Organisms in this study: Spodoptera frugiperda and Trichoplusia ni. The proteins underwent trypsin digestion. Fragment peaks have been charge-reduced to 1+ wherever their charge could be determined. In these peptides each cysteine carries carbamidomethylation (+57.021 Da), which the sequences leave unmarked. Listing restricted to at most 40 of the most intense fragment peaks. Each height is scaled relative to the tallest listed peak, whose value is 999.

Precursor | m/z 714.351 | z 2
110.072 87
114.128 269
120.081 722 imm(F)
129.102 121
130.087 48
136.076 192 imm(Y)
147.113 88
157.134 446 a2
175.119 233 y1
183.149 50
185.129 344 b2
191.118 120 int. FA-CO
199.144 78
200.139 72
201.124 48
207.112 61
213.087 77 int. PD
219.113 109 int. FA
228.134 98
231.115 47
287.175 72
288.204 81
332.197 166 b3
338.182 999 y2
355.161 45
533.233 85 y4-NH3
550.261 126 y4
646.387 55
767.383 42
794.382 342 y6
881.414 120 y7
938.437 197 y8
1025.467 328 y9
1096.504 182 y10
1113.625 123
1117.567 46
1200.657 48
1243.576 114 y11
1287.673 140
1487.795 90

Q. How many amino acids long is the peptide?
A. 13 residues in total.

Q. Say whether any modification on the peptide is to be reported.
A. No, none to report.

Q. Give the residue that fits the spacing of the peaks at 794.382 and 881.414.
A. Gap 87.032: serine (S), residue mass 87.032.

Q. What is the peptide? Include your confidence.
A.
1. AIFASGSPFPDYR (0.99)

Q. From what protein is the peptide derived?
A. Malic enzyme (LOC118269578, A0A9R0D596, Spodoptera frugiperda), residues 515 to 527; the same sequence is also encoded elsewhere (other genes: 1).

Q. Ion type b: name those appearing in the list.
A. b2 and b3.

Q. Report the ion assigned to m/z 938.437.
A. The ion observed at m/z 938.437 is y8. It represents the last 8 residues (GSPFPDYR), charge 1+.